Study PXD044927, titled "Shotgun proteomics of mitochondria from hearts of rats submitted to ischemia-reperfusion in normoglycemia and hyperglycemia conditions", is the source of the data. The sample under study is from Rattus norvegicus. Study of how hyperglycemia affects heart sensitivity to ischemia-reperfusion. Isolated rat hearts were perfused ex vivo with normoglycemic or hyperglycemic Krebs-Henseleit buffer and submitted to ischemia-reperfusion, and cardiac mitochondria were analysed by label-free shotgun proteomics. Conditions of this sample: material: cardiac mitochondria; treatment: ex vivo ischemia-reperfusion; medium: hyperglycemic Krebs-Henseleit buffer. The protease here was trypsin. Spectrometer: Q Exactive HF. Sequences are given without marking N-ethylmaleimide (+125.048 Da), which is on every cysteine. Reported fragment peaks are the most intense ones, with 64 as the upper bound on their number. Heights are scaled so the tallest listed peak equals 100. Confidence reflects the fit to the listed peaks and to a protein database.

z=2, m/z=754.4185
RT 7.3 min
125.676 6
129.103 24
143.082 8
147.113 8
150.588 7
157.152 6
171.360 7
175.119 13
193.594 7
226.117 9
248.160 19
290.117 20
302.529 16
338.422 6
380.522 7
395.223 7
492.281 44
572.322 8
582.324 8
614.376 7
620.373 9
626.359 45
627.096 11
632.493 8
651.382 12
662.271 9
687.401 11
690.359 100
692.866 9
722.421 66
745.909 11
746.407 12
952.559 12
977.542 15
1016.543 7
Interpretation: AAM[Oxidation]LKDNKKPFTK
Estimated confidence: firm
Mods: oxidation on M3 | Molecular formula: C67H114N18O19S | Theoretical neutral mass: 1506.8228 Da | Mass error: -0.3 ppm | Intensity explained: 49% | Bond coverage: 8 of 12 | Protein match: Short-chain specific acyl-CoA dehydrogenase, mitochondrial (Acads, P15651) | Precursor neutral mass: 1506.822 Da
Peaks accounted for:
| m/z | ion |
|---|---|
| 147.113 | y1 |
| 248.160 | y2 |
| 395.223 | y3 |
| 492.281 | y4 |
| 620.373 | y5 |
| 977.542 | y8 |
| 143.082 | b2 |
| 290.117 | b3 |
| 1016.543 | b9 |
| 129.103 | y1-H2O |
| 226.117 | b3-CH4SO |
| 582.324 | b6-CH4SO |
| 952.559 | b9-CH4SO |
| 722.421 | precursor-CH4SO^2 |
| 745.909 | precursor-NH3^2 |
| 746.407 | precursor-NH3^2 iso1 |